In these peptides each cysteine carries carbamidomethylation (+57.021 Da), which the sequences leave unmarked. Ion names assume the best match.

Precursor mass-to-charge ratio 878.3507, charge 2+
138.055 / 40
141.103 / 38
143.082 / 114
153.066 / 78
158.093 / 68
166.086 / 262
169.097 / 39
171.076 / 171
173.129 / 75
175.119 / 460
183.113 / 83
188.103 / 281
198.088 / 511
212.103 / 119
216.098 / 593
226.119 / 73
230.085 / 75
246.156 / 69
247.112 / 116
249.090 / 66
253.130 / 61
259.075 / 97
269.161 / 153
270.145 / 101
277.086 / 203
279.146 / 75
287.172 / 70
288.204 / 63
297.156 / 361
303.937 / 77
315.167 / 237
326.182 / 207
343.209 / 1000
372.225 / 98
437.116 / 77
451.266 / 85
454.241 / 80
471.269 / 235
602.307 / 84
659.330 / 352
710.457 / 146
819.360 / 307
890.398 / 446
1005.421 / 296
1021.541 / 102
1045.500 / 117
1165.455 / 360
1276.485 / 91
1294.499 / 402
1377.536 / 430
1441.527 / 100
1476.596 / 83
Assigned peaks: {"141.10": "internal PA-CO", "158.09": "y1-NH3", "169.10": "internal PA", "175.12": "y1", "188.10": "a2", "198.09": "b2-H2O", "216.10": "b2", "226.12": "internal QP", "246.16": "y2", "247.11": "internal VM[Oxidation]", "249.09": "internal M[Oxidation]E-CO", "259.08": "internal M[Oxidation]E-H2O", "277.09": "internal M[Oxidation]E", "287.17": "a3", "297.16": "b3-H2O", "315.17": "b3", "326.18": "y3-NH3", "343.21": "y3", "437.12": "internal M[Oxidation]EC", "454.24": "y4-NH3", "471.27": "y4", "602.31": "y5", "659.33": "y6", "819.36": "y7", "890.40": "y8", "1005.42": "y9", "1165.46": "y10", "1276.49": "y11-H2O", "1294.50": "y11", "1377.54": "y12-CH4SO", "1441.53": "y12", "1476.60": "y13-CH4SO"}
Candidates:
1) NTVM[Oxidation]ECDACGMQPAR (0.99)
Elemental formula: C66H110N22O26S4
Calculated mass: 1754.6844 Da
Bonds covered: 13 of 14
Taxon: Equus caballus
Neutral mass: 1754.687 Da
Residues whose order the peaks leave open: N1-T2

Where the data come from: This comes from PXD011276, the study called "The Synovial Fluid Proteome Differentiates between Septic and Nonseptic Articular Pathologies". The analysed material came from Equus caballus. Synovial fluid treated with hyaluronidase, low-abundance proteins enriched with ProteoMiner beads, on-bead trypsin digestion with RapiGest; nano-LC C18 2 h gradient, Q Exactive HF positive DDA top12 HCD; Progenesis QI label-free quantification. Experimental condition: material: synovial fluid; health: osteochondrosis; extract: ProteoMiner low-abundance protein enrichment, on-bead tryptic digest. Proteins were proteolysed with trypsin.